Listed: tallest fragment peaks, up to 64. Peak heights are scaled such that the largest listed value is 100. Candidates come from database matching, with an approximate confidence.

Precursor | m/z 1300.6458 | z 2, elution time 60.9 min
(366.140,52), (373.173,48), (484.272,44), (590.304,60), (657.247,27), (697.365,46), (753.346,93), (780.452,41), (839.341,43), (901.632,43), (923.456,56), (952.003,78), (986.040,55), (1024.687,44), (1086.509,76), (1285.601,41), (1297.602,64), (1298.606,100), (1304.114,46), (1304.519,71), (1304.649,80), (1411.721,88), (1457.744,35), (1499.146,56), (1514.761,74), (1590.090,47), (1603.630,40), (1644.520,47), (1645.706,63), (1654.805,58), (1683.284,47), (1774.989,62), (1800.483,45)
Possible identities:
#1 (+26.02)-SINPDEAVAYGAAVQAAILSGEGNEK	30%
Measured neutral mass: 2599.277 Da
Peaks accounted for:
y3-17	373.173
b7	753.346
b9	923.456
b10	1086.509
b13	1285.601
y15	1457.744
y16	1514.761
b17	1654.805

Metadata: The sample is from Arabidopsis thaliana. Sample conditions: extract: IgG bead affinity purification, in-gel tryptic digest. Peptides were generated by digestion with trypsin. Instrument for these spectra: maXis.